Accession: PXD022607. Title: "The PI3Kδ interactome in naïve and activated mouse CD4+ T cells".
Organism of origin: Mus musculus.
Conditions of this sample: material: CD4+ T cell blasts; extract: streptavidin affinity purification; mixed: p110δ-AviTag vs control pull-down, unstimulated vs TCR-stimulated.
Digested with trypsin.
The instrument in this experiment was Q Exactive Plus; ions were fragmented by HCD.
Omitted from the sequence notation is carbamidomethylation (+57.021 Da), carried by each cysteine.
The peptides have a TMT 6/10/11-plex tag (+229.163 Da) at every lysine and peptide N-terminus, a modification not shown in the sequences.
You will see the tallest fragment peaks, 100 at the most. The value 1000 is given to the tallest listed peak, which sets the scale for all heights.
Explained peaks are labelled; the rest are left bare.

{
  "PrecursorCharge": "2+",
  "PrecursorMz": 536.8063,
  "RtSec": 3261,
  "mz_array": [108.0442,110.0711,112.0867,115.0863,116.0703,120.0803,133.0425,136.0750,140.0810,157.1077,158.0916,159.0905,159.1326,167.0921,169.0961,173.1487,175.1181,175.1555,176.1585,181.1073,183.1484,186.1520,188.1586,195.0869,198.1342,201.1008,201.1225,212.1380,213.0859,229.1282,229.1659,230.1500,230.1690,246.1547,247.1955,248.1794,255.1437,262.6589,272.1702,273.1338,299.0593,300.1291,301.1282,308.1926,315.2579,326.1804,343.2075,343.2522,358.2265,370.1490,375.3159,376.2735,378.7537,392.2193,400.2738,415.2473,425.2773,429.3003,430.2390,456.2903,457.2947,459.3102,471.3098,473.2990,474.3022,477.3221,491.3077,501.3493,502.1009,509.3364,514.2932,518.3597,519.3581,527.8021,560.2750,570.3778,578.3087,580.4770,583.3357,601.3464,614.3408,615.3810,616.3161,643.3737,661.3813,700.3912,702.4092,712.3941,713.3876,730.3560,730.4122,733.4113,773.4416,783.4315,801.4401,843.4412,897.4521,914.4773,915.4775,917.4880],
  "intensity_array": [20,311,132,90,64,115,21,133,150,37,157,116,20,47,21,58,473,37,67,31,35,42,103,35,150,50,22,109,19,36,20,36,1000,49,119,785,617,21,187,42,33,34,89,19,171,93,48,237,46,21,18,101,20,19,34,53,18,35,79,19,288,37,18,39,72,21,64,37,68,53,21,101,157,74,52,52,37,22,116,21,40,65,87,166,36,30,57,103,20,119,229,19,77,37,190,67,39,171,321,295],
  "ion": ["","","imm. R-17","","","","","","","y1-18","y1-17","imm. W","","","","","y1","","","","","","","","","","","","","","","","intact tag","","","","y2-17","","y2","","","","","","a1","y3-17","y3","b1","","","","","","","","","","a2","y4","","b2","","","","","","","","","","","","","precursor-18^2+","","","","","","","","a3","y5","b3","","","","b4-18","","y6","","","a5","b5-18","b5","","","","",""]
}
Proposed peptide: LNWSAPR
Estimated probability: 0.99
Modifications: only the fixed ones; Elemental formula: C46[13C]4H78N13[15N]O12; Theoretical neutral mass: 1071.6028 Da; Share of listed intensity explained: 45%; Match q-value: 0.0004; Species: Mus musculus